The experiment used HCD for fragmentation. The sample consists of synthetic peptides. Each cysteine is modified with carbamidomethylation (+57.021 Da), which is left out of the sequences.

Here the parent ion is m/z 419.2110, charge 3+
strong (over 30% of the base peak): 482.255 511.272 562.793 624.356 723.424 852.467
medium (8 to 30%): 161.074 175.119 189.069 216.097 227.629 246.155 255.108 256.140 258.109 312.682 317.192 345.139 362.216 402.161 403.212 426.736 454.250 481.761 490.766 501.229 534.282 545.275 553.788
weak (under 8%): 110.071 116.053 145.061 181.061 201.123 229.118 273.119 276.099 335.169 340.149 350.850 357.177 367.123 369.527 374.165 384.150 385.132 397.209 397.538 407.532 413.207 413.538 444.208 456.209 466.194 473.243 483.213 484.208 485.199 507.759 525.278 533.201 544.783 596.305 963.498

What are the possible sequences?
MGSQEVLGHAAR - very high, 99%

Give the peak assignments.
- 110.07: immonium H
- 145.06: GS internal
- 161.07: a2+
- 175.12: y1+
- 189.07: b2+
- 201.12: EV-CO internal
- 216.10: SQ internal
- 227.63: y4++
- 229.12: EV internal
- 246.16: y2+
- 255.11: GSQ-H2O internal
- 256.14: y5++
- 258.11: QE internal
- 273.12: GSQ internal
- 276.10: b3+
- 312.68: y6++
- 317.19: y3+
- 345.14: SQE internal
- 357.18: QEV internal
- 362.22: y7++
- 402.16: GSQE internal
- 413.21: precursor-H2O+++
- 413.54: precursor-NH3+++
- 426.74: y8++
- 444.21: SQEV internal
- 454.25: y4+
- 481.76: y9-H2O++
- 482.26: y9-NH3++
- 490.77: y9++
- 511.27: y5+
- 525.28: y10-H2O++
- 533.20: b5+
- 534.28: y10++
- 553.79: y11-H2O++
- 562.79: y11++
- 624.36: y6+
- 723.42: y7+
- 852.47: y8+
- 963.50: y9-NH3+